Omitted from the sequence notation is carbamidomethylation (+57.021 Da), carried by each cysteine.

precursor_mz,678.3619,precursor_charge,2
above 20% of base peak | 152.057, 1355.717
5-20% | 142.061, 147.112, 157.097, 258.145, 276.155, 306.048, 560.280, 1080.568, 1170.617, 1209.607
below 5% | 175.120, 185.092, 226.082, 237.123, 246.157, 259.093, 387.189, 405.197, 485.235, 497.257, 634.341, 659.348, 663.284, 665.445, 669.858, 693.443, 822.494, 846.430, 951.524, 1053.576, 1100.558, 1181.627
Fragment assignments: 147.112: y1 +K; 276.155: y2 +E; 405.197: y3 +E; 663.284: y5 +EE; 1100.558: y9; 693.443: b6; 951.524: b8 +EE; 1080.568: b9 +E; 1209.607: b10 +E; 258.145: y2-H2O; 387.189: y3-H2O; 665.445: a6; 1355.717: precursor
Top candidate: RVPQLVEEEEK
Probability: 99%
Mods: none
Chemical formula: C58H98N16O21
Monoisotopic mass: 1354.7092 Da
Matched intensity: 61%
Backbone bonds with an ion: 5 of 10
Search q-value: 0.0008
Protein match: Probable coatomer subunit gamma (copg-1, Q22498)
Location: 588-598
Stretches of unproven order: R1-V2, P3-V6

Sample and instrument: Taxonomy: Caenorhabditis elegans. Sample conditions: material: whole worm lysate, RNA bait pulldown; time: gravid adult; medium: NGM plates with E. coli HB101. Proteins were cut into peptides with trypsin. MS used: Q Exactive. Note that fragments of known charge are reported as if singly charged.